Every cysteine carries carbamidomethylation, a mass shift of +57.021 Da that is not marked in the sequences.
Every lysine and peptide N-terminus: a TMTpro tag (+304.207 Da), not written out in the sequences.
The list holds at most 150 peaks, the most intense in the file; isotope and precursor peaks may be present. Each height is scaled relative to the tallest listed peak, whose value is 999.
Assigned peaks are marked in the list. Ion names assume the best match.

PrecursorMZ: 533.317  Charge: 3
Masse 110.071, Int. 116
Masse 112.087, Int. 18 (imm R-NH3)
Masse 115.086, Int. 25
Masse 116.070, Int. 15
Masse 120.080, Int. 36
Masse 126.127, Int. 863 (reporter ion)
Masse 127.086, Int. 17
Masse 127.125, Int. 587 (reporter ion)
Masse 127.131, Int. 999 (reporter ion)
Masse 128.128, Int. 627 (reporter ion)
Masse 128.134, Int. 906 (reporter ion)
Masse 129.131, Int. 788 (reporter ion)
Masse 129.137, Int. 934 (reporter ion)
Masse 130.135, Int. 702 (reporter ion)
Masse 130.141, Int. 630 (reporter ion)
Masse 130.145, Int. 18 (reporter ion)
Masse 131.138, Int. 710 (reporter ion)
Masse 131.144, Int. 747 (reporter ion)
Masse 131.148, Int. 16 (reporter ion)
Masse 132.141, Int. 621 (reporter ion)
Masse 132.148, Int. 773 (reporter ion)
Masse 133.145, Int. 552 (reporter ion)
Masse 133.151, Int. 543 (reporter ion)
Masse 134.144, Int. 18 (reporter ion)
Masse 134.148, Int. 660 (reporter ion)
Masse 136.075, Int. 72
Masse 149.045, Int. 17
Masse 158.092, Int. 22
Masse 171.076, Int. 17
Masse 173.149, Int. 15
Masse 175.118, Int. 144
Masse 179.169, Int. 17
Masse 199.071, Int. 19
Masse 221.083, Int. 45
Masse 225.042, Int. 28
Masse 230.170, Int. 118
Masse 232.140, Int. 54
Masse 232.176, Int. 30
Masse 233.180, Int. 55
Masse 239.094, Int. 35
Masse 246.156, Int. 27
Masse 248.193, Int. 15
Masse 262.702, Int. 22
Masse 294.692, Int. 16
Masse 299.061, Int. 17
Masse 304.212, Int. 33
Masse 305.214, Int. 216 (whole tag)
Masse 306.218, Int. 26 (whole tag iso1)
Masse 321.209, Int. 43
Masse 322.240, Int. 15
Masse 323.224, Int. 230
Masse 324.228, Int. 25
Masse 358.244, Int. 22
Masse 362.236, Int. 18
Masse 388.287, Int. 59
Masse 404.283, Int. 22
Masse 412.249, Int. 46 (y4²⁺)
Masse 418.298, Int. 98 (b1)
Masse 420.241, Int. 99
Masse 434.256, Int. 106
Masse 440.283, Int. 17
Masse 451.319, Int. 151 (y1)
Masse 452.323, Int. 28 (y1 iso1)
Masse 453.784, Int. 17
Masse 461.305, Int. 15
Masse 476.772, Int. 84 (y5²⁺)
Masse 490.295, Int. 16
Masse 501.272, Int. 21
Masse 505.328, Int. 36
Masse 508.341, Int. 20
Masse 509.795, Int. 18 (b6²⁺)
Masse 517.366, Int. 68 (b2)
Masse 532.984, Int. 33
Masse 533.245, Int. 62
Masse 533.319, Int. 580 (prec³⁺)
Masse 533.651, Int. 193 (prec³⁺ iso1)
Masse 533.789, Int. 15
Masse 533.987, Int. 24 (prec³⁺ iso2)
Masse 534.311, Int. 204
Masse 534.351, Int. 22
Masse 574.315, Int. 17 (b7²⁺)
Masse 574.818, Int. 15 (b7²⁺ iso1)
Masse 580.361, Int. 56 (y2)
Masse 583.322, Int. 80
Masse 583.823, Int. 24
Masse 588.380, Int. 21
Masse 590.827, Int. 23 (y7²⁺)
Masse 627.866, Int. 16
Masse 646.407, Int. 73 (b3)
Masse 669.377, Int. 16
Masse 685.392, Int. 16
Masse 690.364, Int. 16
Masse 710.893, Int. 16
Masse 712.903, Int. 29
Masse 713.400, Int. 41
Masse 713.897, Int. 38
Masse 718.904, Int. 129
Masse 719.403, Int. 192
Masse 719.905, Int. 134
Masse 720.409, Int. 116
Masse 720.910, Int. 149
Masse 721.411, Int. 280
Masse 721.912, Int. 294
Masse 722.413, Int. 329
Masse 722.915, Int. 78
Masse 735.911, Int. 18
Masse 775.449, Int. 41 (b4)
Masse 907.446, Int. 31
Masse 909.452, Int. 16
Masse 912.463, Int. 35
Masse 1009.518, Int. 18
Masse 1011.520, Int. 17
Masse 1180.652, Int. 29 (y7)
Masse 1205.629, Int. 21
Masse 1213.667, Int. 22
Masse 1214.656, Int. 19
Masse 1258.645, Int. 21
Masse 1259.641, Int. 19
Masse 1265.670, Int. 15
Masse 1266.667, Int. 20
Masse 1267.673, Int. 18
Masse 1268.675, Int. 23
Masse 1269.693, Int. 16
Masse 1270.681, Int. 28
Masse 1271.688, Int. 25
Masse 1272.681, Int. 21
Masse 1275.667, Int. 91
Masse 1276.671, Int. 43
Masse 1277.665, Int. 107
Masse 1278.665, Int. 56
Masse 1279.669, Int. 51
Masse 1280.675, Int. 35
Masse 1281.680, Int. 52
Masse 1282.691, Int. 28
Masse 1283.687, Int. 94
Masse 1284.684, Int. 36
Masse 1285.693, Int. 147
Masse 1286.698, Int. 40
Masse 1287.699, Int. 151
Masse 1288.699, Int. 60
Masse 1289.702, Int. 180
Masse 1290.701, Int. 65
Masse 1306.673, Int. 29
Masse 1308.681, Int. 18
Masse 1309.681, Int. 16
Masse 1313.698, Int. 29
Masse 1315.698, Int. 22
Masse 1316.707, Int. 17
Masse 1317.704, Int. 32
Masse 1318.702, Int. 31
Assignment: LVEESREK
Match probability: 90%
Mods: only the fixed ones
Calculated monoisotopic mass: 1596.9332 Da
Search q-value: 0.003
Source protein: Ras suppressor protein 1 (RSU1, Q15404)
Taxon: Homo sapiens
Measured neutral mass: 1596.929 Da

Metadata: Organism(s): Homo sapiens. The digestion used trypsin. The measurements used Orbitrap Exploris 480 as the mass spectrometer and HCD for fragmentation.